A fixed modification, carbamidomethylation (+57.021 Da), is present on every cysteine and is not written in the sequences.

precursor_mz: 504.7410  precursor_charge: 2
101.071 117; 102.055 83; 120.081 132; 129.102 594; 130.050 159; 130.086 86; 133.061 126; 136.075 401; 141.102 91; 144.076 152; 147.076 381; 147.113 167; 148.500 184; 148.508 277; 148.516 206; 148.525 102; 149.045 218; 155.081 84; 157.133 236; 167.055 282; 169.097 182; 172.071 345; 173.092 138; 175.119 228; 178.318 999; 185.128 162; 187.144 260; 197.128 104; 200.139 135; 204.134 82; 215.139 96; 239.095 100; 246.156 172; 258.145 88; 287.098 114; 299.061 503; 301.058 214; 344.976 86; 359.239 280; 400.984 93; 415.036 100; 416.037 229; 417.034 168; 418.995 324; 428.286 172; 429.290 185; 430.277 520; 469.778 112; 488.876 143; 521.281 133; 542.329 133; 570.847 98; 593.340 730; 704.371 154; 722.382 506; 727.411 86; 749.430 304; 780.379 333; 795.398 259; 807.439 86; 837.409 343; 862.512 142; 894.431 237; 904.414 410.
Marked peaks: {"y1": 175.119, "y2": 246.156, "y3": 359.239, "y4": 430.277, "y5": 593.340, "y6": 722.382, "y7": 837.409, "y8": 894.431, "b2": 172.071, "b3": 287.098, "y6-H2O": 704.371, "a2": 144.076, "E immonium": 102.055, "Y immonium": 136.075}
Best match: NGDEYALAR
Confidence: firm
Calculated monoisotopic mass: 1007.4672 Da | Error: +0.2 ppm | Matched intensity: 30% | Cleavages seen: 8 of 8 | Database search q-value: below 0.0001

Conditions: The study asks whether a non-polymerizing form of uromodulin that keeps the external hydrophobic patch (THP+EHP) exists in urine and serum. Uromodulin was immunoprecipitated from human urine (after removing polymerizing THP) or from serum and digested with trypsin or chymotrypsin to map its C terminus by LC-MS/MS with different fragmentation modes. The peptides come from proteins digested with trypsin. Peptide fragmentation: HCD.